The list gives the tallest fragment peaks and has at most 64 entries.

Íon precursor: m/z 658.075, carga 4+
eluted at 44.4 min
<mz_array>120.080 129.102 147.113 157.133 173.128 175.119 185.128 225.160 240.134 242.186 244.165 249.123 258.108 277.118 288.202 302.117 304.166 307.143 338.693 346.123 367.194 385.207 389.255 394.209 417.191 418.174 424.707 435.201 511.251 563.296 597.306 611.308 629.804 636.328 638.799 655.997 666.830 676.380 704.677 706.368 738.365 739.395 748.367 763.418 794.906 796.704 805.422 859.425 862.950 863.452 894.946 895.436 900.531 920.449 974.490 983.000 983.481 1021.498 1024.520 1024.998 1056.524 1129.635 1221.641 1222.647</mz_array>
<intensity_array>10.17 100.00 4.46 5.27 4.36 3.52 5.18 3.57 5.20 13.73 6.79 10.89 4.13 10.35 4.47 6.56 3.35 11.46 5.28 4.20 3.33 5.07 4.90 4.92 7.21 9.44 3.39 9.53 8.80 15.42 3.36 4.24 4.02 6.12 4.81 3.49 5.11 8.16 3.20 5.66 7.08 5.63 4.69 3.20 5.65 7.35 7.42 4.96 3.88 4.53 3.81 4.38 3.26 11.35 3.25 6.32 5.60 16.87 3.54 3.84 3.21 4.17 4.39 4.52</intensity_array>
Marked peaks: 147.113 = y1, 307.143 = y2, 435.201 = y3, 563.296 = y4, 676.380 = y5, 338.693 = y5++, 805.422 = y6, 920.449 = y7, 1021.498 = y8, 511.251 = y8++, 611.308 = y10++, 704.677 = y17+++, 796.704 = y19+++, 629.804 = y20++++, 242.186 = b2, 389.255 = b3, 129.102 = y1-H2O, 417.191 = y3-H2O, 418.174 = y3-NH3, 394.209 = y6-H2O++, 666.830 = y11-NH3++, 794.906 = y13-H2O++, 859.425 = y14-NH3++, 225.160 = b2-NH3, 1024.998 = b17-H2O++, 249.123 = internal FE-CO, 258.108 = internal EQ, 277.118 = internal FE, 346.123 = internal TDE, 120.080 = imm. F
Interpretation: LKFEM[Oxidation]TEQEKQSITDELKQC[Carbamidomethyl]K
Est. probability: 0.99
Mods: oxidation on M5 and carbamidomethylation on C20
Molecular formula: C111H185N29O40S2
Monoisotopic mass: 2628.2775 Da
Bonds covered: 13 of 20
Source protein: Sarcolemmal membrane-associated protein (SLMAP, Q14BN4)
Residues: 766-786
Protein's organism: Homo sapiens
Observed mass: 2628.271 Da

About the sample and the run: The analysed material came from Homo sapiens. The sample: clinical group: histologically normal; time: fetal; material: gut; extract: basic reversed-phase peptide fractionation; method: basic reversed-phase fractionation, LTQ Orbitrap Elite; fraction: 09. enzyme=trypsin. Dissociation method: HCD.